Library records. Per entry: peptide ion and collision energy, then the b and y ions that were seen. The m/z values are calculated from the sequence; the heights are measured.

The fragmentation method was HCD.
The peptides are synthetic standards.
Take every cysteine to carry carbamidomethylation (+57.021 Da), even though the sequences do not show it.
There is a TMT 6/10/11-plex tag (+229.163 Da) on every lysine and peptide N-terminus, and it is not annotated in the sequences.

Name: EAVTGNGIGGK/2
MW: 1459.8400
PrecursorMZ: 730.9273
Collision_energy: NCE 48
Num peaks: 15
359.213 999 b1+
376.276 130 y1+
430.250 849 b2+
433.297 150 y2+
490.319 350 y3+
529.318 330 b3+
603.403 60 y4+
630.366 120 b4+
660.424 90 y5+
687.387 90 b5+
774.467 30 y6+
801.430 90 b6+
831.489 50 y7+
858.452 90 b7+
932.536 40 y8+

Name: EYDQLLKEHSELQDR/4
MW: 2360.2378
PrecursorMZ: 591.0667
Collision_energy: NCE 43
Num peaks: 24
175.119 709 y1+
290.146 70 y2+
359.213 430 b1+
418.204 120 y3+
442.715 30 y7++
522.276 290 b2+
531.289 270 y4+
538.968 20 b9+++
567.979 10 b10+++
637.303 999 b3+
660.331 140 y5+
668.351 10 y14+++
674.897 190 b7++
685.865 130 y9++
739.419 130 b8++
742.407 90 y10++
747.363 430 y6+
765.362 509 b4+
798.949 30 y11++
851.464 20 b10++
878.446 130 b5+
884.422 100 y7+
991.530 50 b6+
1013.465 50 y8+

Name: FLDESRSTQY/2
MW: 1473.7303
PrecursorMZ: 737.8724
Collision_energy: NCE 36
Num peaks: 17
182.081 60 y1+
310.140 80 y2+
377.239 380 b1+
489.266 160 b6++
490.323 230 b2+
532.782 30 b7++
583.306 70 b8++
605.350 999 b3+
647.335 170 b9++
654.321 60 y5+
734.392 609 b4+
741.353 559 y6+
821.424 210 b5+
870.395 919 y7+
985.422 240 y8+
1098.506 400 y9+
1165.605 20 b8+

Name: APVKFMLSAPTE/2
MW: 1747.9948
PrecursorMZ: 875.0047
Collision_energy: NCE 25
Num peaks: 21
148.060 10 y1+
249.108 20 y2+
301.207 160 b1+
346.161 370 y3+
417.198 60 y4+
497.328 20 b3+
504.230 20 y5+
566.851 70 b6++
617.314 10 y6+
623.393 180 b7++
666.909 210 b8++
702.428 999 b9++
724.905 50 y11++
750.954 30 b10++
801.478 210 b11++
1001.655 10 b5+
1132.695 20 b6+
1245.779 30 b7+
1332.811 30 b8+
1403.849 90 b9+
1448.802 40 y11+

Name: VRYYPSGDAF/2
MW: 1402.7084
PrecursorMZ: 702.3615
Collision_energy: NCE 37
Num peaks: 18
166.086 220 y1+
237.123 80 y2+
329.239 40 b1+
454.763 50 b5++
485.340 50 b2+
498.279 40 b6++
526.790 40 b7++
584.303 999 b8++
593.257 70 y6+
619.822 70 b9++
648.403 30 b3+
756.320 20 y7+
811.466 60 b4+
995.551 20 b6+
1052.573 30 b7+
1075.484 10 y9+
1167.600 190 b8+
1238.637 10 b9+